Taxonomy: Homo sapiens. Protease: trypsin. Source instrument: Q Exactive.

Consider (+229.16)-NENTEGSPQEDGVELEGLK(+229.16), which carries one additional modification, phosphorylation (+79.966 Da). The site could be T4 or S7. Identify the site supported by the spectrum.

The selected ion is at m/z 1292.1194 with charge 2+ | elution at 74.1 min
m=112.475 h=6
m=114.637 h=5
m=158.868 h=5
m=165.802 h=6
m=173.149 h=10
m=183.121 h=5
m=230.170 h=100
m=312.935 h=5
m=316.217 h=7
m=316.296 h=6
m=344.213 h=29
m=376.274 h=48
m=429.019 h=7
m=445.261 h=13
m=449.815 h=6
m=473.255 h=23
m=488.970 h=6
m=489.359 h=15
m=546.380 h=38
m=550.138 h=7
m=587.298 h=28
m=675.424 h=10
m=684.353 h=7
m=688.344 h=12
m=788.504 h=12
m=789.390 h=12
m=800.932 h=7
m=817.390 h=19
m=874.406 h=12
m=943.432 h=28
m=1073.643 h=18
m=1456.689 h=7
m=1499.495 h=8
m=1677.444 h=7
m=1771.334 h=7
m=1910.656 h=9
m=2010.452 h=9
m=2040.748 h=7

S7 is the modified position, so the peptide reads (+229.16)-NENTEGS(+79.97)PQEDGVELEGLK(+229.16). A modification at S7 accounts for b4 at 688.344, b5 at 817.390 and b6 at 874.406, whereas one at T4 does not.

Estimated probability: 99%
Fragment assignments: 230.17 tag ion; 376.27 y1; 546.38 y3; 344.21 b1; 943.43 b7-H3PO4; 587.30 b3; 473.26 b2; 817.39 b5; 1073.64 y8; 489.36 y2; 445.26 a2; 688.34 b4; 874.41 b6; 789.39 a5; 788.50 y5; 675.42 y4; 316.22 a1